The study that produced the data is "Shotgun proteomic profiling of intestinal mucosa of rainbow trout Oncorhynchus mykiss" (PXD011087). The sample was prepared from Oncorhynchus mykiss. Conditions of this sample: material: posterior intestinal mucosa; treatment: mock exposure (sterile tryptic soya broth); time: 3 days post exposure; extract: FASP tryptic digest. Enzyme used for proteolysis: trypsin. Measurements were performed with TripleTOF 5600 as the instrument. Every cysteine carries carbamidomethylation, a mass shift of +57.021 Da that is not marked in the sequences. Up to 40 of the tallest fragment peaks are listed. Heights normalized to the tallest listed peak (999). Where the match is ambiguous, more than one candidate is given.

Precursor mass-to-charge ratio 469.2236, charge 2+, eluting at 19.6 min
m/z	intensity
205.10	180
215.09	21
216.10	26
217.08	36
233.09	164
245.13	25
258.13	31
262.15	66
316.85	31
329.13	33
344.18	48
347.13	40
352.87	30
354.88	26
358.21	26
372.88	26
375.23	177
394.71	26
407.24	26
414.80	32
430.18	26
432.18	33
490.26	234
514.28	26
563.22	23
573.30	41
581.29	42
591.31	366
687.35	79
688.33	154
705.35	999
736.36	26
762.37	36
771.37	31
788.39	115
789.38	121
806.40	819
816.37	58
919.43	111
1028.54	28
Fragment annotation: 262.15 [y2 +SR], 375.23 [y3 +L], 490.26 [y4 +D], 591.31 [y5 +T], 705.35 [y6 +N], 806.40 [y7 +T], 233.09 [b2 +MT], 563.22 [b5 +NTD], 245.13 [y2-NH3], 358.21 [y3-NH3], 573.30 [y5-H2O], 687.35 [y6-H2O], 688.33 [y6-NH3], 344.18 [y6-H2O++], 788.39 [y7-H2O], 789.38 [y7-NH3], 215.09 [b2-H2O], 329.13 [b3-H2O], 430.18 [b4-H2O], 205.10 [a2], 216.10 [int TN], 217.08 [int TD]
Match: MTNTDLSR (99%)
Elemental formula: C36H64N12O15S; Monoisotopic mass: 936.4335 Da; Precursor error: -0.9 ppm; Matched intensity: 85%; Bond coverage: 6 of 7; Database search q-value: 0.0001; Residues whose order the peaks leave open: S7-R8